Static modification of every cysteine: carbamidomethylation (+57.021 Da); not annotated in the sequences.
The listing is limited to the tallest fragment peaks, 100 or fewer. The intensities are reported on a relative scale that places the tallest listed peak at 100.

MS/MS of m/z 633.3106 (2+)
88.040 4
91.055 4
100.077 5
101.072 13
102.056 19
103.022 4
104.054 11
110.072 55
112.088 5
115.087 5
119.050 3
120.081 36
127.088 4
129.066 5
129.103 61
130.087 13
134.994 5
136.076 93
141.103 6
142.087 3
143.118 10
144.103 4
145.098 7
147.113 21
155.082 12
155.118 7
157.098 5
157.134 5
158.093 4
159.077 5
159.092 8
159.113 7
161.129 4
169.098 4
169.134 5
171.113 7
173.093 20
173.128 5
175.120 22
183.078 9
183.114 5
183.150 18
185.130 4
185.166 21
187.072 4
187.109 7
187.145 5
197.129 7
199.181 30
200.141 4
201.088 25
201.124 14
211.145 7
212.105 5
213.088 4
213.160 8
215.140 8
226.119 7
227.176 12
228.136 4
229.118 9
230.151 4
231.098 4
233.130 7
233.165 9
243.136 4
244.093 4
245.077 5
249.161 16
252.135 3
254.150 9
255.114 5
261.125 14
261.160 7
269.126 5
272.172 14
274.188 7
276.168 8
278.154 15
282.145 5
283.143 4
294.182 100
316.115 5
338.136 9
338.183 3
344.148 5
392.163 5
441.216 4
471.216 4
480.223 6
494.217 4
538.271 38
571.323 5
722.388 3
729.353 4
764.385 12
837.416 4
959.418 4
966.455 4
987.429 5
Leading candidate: EAVEDAIPYMK (very strong)
Mods: none | Chemical formula: C56H88N12O19S | Calculated monoisotopic mass: 1264.6009 Da | Precursor error: +4.5 ppm | Bonds covered: 8 of 10 | Taxon: Kuenenia stuttgartiensis | Neutral mass: 1264.607 Da | Residues whose order the peaks leave open: E1-A2, A6-I7
Explained peaks:
ion	m/z
y(1) +K	147.113
y(2) +M	278.154
y(3) +Y	441.216
y(4) +P	538.271
y(6) +AI	722.388
y(7) +D	837.416
y(8) +E	966.455
b(2) +EA	201.088
y(1)-H2O	129.103
y(1)-NH3	130.087
y(2)-NH3	261.125
b(2)-H2O	183.078
b(3)-H2O	282.145
a(1)	102.056
a(2)	173.093
internal-EDA	316.115
internal-VED	344.148
internal-PYM	392.163
imm(D)	88.040
imm(M)	104.054
imm(Y)	136.076

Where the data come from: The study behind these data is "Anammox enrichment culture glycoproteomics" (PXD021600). Species listed for the study: Candidatus Kuenenia stuttgartensis and Candidatus Brocadia sapporoensis. Protein digestion was performed with trypsin. Instrument = Q Exactive; fragmentation = HCD.